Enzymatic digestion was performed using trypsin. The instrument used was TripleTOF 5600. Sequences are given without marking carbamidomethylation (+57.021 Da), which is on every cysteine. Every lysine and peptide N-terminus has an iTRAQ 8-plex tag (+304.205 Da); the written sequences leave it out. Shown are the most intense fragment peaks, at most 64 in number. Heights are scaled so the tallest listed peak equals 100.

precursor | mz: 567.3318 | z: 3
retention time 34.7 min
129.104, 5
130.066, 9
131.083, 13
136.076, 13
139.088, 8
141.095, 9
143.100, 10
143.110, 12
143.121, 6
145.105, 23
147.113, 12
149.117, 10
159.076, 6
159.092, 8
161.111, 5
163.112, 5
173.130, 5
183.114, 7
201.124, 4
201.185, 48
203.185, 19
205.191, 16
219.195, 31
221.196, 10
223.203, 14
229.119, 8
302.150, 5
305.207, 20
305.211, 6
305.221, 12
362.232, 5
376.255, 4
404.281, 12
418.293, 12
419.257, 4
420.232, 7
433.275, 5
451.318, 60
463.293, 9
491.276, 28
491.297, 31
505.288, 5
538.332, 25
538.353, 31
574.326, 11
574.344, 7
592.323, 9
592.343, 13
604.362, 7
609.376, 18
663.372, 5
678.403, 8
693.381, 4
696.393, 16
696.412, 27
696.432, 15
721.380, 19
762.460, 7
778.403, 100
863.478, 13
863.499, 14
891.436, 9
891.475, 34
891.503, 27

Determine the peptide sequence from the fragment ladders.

At charge 3+, a precursor m/z of 567.3318 gives a neutral mass of 1698.974 Da.

y series, C-terminal residue first, counted from water plus a proton (19.018):
y1 451.318: +432.300 = K(+304.21)
y2 538.353: +87.035 = S
y3 609.376: +71.023 = A
y4 696.412: +87.036 = S
The last y ion falls 1003.57 short of MH+, which corresponds to an open gap

Stepping through the b ions from the N-terminus, beginning from a proton (1.007):
b1 491.297: +490.290 = W with the terminal +304.21
b2 592.343: +101.046 = T
b3 721.380: +129.037 = E
b4 778.403: +57.023 = G
b5 891.475: +113.072 = L/I

Across the two ladders, b 891.475 to the complement of y 696.412: 113.10 = L/I

Calculated mass 1698.977 Da; matched peptide WTEGLISASK. Note that the steps do not separate L from I.

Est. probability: 99%
Ions assigned: b4 = 778.403, y1 = 451.318, b5 = 891.475, b1 = 491.297, y2 = 538.353, y4 = 696.412, b3 = 721.380, y3 = 609.376, b2 = 592.343, b2-H2O = 574.326, a1 = 463.293, imm. W = 159.092, y4-H2O = 678.403, whole tag = 305.211, a3 = 693.381